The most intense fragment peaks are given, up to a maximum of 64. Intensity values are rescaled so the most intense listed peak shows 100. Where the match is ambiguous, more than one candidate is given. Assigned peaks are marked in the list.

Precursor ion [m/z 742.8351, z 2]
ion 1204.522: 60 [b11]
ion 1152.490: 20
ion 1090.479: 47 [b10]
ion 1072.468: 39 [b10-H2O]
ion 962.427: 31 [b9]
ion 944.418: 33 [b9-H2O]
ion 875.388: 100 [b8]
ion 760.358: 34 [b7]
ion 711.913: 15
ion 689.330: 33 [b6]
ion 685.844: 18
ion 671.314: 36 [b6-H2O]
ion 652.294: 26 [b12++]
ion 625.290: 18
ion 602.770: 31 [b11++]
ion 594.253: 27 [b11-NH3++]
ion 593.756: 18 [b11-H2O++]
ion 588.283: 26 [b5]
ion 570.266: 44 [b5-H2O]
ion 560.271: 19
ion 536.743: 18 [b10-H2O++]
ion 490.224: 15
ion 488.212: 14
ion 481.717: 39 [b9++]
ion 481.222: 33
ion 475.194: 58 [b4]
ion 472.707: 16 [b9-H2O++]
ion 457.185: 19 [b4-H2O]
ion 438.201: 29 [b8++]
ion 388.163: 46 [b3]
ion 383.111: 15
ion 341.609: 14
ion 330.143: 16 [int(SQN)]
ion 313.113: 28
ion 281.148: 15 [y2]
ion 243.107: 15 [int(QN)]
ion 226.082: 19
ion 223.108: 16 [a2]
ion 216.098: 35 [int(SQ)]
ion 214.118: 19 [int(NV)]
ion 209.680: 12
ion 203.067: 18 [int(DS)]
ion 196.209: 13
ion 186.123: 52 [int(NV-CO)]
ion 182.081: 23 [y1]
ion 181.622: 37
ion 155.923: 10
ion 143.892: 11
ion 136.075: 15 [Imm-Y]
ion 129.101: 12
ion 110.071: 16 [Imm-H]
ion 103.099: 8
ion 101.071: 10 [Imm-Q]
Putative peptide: SYHSITADSQNVY
Confidence in the match: high
Formula: C64H93N17O24 | Mass error: -1.5 ppm | Cleavages seen: 10 of 12 | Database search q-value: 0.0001 | Neutral mass: 1483.656 Da | Residues whose order the peaks leave open: S1-H3

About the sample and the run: The sample was prepared from Arabidopsis thaliana. Conditions of this sample: genotype: DCS1 overexpression (YFP tag); treatment: immunoprecipitation bait DCS1 (YFP tag). The protein sample was treated with trypsin for digestion. Fragmentation was carried out by HCD, with Orbitrap Fusion as the instrument.